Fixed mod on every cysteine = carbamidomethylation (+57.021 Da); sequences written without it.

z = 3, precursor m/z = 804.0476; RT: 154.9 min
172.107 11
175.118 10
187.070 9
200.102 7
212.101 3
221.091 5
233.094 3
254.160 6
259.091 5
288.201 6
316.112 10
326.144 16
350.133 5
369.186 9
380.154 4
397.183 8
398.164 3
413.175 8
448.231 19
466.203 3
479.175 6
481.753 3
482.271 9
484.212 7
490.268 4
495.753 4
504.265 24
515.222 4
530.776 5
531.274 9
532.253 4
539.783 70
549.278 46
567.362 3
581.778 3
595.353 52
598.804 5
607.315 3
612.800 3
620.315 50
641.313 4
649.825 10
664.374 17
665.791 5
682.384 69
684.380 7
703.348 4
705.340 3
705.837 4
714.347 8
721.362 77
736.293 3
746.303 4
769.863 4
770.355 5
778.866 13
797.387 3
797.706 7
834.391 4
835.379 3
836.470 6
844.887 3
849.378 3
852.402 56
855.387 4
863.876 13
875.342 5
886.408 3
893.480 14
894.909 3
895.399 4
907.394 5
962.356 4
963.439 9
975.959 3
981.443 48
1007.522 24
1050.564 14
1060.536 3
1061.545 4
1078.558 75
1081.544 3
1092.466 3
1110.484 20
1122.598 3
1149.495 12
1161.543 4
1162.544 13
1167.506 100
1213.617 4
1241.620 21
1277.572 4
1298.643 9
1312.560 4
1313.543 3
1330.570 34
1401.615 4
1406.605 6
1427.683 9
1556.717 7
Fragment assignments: none
Match: no reliable match
Precursor neutral mass: 2409.121 Da

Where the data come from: The peptides result from digestion with trypsin. Instrument: Q Exactive; fragmentation: HCD.